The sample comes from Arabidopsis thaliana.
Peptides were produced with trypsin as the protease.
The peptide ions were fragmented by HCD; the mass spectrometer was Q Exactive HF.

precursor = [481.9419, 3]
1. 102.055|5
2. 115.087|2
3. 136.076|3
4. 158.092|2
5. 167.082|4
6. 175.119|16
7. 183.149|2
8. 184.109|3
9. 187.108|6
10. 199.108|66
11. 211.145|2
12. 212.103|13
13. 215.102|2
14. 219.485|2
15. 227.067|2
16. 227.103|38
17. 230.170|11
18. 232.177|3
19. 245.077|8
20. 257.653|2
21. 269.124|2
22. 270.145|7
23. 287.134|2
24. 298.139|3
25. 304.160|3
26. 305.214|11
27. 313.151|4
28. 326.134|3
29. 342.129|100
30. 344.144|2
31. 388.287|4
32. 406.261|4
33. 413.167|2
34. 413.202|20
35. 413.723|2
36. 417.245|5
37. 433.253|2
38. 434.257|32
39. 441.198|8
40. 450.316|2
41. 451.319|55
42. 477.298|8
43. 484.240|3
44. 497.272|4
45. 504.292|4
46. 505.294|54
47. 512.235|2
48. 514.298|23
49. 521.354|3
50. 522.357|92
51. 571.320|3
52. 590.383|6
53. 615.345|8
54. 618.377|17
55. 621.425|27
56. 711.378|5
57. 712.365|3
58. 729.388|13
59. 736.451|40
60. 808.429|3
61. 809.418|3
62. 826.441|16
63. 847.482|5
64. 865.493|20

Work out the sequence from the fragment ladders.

For the precursor at m/z 481.9419 in charge state 3+, the neutral mass is 1442.804 Da.

y ladder, read from the C-terminal end, beginning with water plus a proton (19.018):
y1 175.119: +156.101 = R
y2 304.160: +129.041 = E
y3 417.245: +113.085 = L/I
y4 514.298: +97.053 = P
y5 615.345: +101.047 = T
y6 729.388: +114.043 = N
y7 826.441: +97.053 = P
Whole peptide (MH+) minus the last y ion: 617.37 = an unread stretch

b ladder as read from the N-terminus, with a proton (1.007) as the base:
b1 434.257: +433.250 = E with the terminal +304.21
b2 505.294: +71.037 = A
b3 618.377: +113.083 = L/I

Matched to (+304.21)-EAIPNTPLER, 1442.805 Da calc. Telling L from I takes more than these masses.

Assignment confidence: 99%
Peak annotations:
175.119  y1 +R
304.160  y2 +E
417.245  y3 +L
514.298  y4 +P
257.653  y4(2+)
615.345  y5 +T
729.388  y6 +N
826.441  y7 +P
413.723  y7(2+)
434.257  b1 +(+304.21)-E
505.294  b2 +A
618.377  b3 +I
158.092  y1-17
287.134  y2-17
497.272  y4-17
711.378  y6-18
712.365  y6-17
808.429  y7-18
809.418  y7-17
406.261  a1
477.298  a2
590.383  a3
313.151  int. PNT
102.055  immonium E
305.214  intact tag